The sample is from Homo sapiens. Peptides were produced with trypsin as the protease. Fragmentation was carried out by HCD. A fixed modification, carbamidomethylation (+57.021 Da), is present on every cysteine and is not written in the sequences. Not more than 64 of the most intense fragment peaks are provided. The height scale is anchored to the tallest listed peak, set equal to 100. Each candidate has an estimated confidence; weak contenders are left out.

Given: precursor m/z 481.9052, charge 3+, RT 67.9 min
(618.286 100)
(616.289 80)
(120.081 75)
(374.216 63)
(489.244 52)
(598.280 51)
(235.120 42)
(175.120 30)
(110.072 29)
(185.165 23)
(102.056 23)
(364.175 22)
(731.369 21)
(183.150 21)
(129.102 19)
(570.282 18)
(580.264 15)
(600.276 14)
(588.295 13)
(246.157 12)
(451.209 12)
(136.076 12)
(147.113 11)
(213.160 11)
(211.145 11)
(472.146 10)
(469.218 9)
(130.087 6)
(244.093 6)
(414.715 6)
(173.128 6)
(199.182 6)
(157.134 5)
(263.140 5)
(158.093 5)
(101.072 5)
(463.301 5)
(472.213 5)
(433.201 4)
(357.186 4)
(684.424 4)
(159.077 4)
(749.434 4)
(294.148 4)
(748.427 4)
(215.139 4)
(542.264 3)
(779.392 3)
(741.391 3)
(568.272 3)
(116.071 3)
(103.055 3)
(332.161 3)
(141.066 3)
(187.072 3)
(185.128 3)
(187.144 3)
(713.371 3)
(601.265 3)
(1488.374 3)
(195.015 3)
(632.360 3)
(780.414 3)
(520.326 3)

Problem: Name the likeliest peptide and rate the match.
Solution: HPFSFPLEN[+0.9840]QAR
ID confidence: very high, 98%

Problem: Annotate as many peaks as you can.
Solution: Q immonium (101.072), E immonium (102.056), H immonium (110.072), F immonium (120.081), y1-17 (158.093), y1 (175.120), PL-28 internal (183.150), PL internal (211.145), b2 (235.120), N[+0.9840]Q internal (244.093), y2 (246.157), PFS internal (332.161), y3-17 (357.186), b3-18 (364.175), y3 (374.216), y7^2 (414.715), b4-18 (451.209), b4 (469.218), y4-17 (472.213), y4 (489.244), a5 (588.295), b5-18 (598.280), y5-18 (600.276), y5-17 (601.265), b5 (616.289), y5 (618.286), y6 (731.369)